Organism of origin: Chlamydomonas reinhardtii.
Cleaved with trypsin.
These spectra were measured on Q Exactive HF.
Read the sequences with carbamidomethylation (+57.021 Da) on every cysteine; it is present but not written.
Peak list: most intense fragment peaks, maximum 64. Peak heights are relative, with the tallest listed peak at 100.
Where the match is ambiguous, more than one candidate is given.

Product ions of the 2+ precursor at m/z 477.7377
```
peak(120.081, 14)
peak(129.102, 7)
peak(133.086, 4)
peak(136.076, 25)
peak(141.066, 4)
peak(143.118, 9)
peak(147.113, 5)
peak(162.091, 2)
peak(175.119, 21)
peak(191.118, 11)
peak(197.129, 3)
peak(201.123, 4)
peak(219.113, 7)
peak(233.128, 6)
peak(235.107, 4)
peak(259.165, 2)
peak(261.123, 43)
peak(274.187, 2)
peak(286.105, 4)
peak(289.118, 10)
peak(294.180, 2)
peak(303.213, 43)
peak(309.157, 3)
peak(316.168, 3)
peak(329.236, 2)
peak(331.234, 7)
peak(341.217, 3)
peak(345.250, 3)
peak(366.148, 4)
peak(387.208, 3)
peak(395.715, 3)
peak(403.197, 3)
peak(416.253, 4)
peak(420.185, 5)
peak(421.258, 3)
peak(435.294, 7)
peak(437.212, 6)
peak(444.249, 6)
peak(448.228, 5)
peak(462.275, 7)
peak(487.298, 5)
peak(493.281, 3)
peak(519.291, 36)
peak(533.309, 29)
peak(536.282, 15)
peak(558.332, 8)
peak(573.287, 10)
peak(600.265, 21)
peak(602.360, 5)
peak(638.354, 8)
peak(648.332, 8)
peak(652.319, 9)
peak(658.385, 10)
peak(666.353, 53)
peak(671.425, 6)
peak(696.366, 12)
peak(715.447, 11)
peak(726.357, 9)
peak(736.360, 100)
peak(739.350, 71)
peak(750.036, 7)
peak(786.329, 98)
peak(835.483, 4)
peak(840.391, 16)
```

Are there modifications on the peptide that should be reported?
No, nothing to report.

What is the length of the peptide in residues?
Peptide length = 8 residues.

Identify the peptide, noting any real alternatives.
AFAEVFDR (fairly high)

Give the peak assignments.
F immonium at 120.081, y(1) at 175.119, a(2) at 191.118, b(2) at 219.113, y(3)-NH3 at 420.185, y(3) at 437.212, y(4) at 536.282, y(6) at 736.360

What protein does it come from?
Fungal lipase-type domain-containing protein (CHLRE_01g002400v5, A0A2K3E4U8), residues 84 to 91.

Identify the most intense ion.
m/z 736.360, ion y(6), the last 6 residues (AEVFDR), charge 1+.

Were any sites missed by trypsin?
There are none.

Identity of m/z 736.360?
The identity of the m/z 736.360 peak is y(6): the last 6 residues (AEVFDR), charge 1+.